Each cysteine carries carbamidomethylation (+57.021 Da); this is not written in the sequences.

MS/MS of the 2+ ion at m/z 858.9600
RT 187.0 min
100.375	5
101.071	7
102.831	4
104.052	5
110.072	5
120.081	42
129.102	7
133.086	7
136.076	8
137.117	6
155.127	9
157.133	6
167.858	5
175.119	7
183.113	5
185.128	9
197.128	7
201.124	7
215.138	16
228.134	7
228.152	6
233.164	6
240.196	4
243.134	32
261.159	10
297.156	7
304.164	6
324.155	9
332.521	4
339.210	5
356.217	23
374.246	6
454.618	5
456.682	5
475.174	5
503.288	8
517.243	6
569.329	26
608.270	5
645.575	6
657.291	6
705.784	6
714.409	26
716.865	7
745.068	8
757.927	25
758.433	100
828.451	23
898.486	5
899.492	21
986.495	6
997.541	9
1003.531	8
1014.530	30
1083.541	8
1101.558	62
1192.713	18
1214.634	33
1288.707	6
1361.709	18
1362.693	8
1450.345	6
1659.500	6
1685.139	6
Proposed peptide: ELLFLSN(+0.98)ANPSLLER (0.99)
Modified residues: deamidation on N7 | Calculated mass: 1715.9094 Da | Share of listed intensity explained: 49% | Bonds covered: 10 of 14 | From protein: Small ribosomal subunit protein mS29 (DAP3, P51398) | Residues: 379-393 | Taxon: Homo sapiens | Neutral mass: 1715.905 Da | Order taken from the database: E1-L2, P10-L13
Annotation: imm. F = 120.081 | y1 = 175.119 | LS-H2O internal = 183.113 | LS internal = 201.124 | a2 = 215.138 | LF-CO internal = 233.164 | b2 = 243.134 | LF internal = 261.159 | y2 = 304.164 | b3 = 356.217 | LLF internal = 374.246 | b4 = 503.288 | y6 = 714.409 | y7 = 828.451 | y8 = 899.492 | b9-NH3 = 986.495 | y9 = 1014.530 | b10-NH3 = 1083.541 | y10 = 1101.558 | y11 = 1214.634 | y12 = 1361.709

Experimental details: Species of origin: Homo sapiens. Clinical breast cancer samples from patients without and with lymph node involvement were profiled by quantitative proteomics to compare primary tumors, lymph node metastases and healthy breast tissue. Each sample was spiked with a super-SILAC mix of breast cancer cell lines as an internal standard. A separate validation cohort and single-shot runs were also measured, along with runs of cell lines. Digest: trypsin. Frag. method: HCD.